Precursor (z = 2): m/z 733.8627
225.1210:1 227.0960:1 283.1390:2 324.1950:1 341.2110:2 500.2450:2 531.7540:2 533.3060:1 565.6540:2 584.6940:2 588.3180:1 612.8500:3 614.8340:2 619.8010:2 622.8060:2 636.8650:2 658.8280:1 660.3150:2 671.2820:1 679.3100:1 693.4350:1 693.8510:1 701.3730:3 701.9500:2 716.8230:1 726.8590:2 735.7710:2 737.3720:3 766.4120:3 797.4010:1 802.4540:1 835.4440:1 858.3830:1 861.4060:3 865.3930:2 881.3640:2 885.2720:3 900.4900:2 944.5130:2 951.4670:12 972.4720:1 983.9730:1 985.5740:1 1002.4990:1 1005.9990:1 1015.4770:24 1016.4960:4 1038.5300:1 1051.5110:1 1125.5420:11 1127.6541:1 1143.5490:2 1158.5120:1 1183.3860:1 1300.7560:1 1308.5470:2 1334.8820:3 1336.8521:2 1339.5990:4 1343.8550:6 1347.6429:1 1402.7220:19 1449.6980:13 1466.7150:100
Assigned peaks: b(2) (225.1210); b(3) (324.1950); b(6)-H2O (588.3180); y(7) (861.4060); y(9) (1015.4770); y(10) (1143.5490)
Candidates, best first:
1) [Gln->pyro-Glu]-QLVQPGPHAM[Oxidation]YAR | 0.90
Matched intensity: 11%
Bonds covered: 4 of 12
From protein: Serine protease 27 (PRSS27, Q9BQR3)
Residues the ladder does not order: Q1-L2, P5-G6, P7-R13

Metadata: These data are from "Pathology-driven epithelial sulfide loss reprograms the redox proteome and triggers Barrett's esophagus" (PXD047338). Organism of origin: Homo sapiens. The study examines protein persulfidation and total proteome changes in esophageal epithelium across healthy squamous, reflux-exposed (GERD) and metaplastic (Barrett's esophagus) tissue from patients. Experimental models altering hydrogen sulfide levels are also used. Sample details: material: esophageal biopsy. Cleaved with trypsin. The measurements were made on timsTOF Pro 2.